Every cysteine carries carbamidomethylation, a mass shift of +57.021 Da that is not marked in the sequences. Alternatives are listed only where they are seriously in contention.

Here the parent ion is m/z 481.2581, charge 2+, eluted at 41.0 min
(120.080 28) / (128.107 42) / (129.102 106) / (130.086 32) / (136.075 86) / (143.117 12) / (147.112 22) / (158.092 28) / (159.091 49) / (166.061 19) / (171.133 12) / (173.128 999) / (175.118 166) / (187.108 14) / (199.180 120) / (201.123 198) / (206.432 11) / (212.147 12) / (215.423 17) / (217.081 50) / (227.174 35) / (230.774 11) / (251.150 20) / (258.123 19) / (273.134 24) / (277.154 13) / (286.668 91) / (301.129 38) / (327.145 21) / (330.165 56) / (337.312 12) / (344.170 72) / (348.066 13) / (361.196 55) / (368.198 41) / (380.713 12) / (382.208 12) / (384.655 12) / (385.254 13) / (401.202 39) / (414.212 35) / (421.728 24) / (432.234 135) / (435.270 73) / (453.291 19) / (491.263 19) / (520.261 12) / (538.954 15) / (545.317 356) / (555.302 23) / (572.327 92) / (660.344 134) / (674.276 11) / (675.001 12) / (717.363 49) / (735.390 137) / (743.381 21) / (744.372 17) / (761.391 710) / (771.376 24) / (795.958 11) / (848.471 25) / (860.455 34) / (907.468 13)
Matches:
#1 TVTDLAWR: 99%
PTMs: none
Elemental formula: C43H68N12O13
Cleavages seen: 7 of 7
Taxon: Homo sapiens
Peaks accounted for: 175.118 = y1, 361.196 = y2, 432.234 = y3, 545.317 = y4, 660.344 = y5, 761.391 = y6, 860.455 = y7, 201.123 = b2, 158.092 = y1-NH3, 344.170 = y2-NH3, 743.381 = y6-H2O, 421.728 = y7-H2O^2, 173.128 = a2, 217.081 = int(TD), 258.123 = int(AW), 330.165 = int(TDL), 401.202 = int(TDLA), 159.091 = imm W

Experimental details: Sample organism: Homo sapiens. Experimental condition: clinical group: histologically normal; time: fetal; material: testis; extract: basic reversed-phase peptide fractionation; method: basic reversed-phase fractionation, LTQ Orbitrap Elite; fraction: 04. For digestion, trypsin was used. Precursor fragmentation: HCD.